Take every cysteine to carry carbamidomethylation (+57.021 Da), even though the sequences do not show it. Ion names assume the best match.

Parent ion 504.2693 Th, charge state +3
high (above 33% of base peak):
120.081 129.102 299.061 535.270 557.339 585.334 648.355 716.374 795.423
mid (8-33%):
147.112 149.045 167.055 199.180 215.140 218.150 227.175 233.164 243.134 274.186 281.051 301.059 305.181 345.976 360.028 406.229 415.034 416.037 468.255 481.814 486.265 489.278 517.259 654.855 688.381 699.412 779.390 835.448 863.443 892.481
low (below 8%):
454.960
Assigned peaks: 147.112 y1, 218.150 y2, 305.181 y3, 406.229 y4, 535.270 y5, 648.355 y6, 795.423 y7, 863.443 b7, 129.102 y1-H2O, 517.259 y5-H2O, 215.140 int(EL-CO), 243.134 int(EL), 120.081 Imm-F
Leading candidate: KELN(deam)VMFIETSAK
Reliability: 85%
Chemical formula: C67H111N15O22S
Monoisotopic mass: 1509.7749 Da
Intensity explained: 39%
From protein: Ras-related protein Rab-6A (RAB6A, P20340)
Residues: 146-158

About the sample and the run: Sample organism: Homo sapiens. Note that fragmentation was by HCD.